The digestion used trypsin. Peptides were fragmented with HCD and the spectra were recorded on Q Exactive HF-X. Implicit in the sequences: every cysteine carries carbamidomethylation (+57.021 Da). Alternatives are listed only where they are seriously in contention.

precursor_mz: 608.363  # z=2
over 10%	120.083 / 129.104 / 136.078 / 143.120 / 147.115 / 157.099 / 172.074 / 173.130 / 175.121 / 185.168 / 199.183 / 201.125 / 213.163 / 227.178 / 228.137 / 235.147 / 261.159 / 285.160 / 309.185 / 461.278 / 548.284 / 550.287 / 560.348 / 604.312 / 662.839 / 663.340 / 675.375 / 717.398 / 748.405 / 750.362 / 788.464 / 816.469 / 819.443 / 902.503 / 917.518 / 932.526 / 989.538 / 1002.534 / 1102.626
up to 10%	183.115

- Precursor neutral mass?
  1214.711 Da, calculated as (m/z − 1.00728) × 2.

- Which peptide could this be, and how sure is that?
  ILSNLDVSLNK
Estimated confidence: 90%

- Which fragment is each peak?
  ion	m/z
y1-H2O	129.10
y1	147.12
int LS-CO	173.13
int LS-H2O	183.12
a2	199.18
int LS	201.13
b2	227.18
y2	261.16
y4	461.28
y5	560.35
y6	675.38
y7	788.46
y8	902.50
y9	989.54
y10	1102.63
Looks chimeric with: GVAATVIDISNR/2 at m/z 608.35, with b2 157.10, y1 175.12, b3 228.14, y5 604.31, y6 717.40, y7 816.47, y8 917.52